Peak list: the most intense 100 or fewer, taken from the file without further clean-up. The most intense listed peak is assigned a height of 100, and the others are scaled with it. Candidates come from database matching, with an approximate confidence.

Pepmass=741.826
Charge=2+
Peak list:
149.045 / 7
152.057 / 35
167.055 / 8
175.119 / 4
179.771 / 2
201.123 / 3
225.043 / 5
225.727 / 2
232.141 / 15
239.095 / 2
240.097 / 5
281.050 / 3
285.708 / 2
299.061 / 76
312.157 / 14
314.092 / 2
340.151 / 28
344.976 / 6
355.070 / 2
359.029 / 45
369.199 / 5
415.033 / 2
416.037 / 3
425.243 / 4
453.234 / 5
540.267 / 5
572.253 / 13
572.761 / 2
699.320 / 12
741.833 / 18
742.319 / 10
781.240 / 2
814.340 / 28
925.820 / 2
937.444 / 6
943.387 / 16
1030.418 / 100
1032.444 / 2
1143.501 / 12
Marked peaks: y1 at 175.119 | y2 at 232.141 | y3 at 369.199 | y6 at 699.320 | y7 at 814.340 | y8 at 943.387 | y9 at 1030.418 | y10 at 1143.501 | y10(2+) at 572.253 | b3 at 340.151 | b4 at 453.234 | b5 at 540.267 | a3 at 312.157 | a4 at 425.243 | int. LS at 201.123
Possible sequences:
* (pyro)-QEVLSEDENSHGR, probability 99%
PTMs: cyclisation to pyroglutamate on the N-terminus; Molecular formula: C59H91N19O26; Intensity explained: 52%; Cleavages seen: 8 of 12; Protein: CBF1-interacting co-repressor CIR N-terminal domain-containing protein (cir-1, G5EBE3); Location: 343-355; Organism: Caenorhabditis elegans

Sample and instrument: Material from Caenorhabditis elegans was analysed. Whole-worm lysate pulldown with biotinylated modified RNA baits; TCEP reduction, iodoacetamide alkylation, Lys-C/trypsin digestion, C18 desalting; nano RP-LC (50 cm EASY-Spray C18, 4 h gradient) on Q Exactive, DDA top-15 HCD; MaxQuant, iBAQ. Experimental condition: material: whole worm lysate, RNA bait pulldown; time: gravid adult; medium: NGM plates with E. coli HB101. Protein cleavage by trypsin. The instrument used was Q Exactive. Peaks come from MaxQuant's processed lists, in which most multiply charged fragments are given as 1+.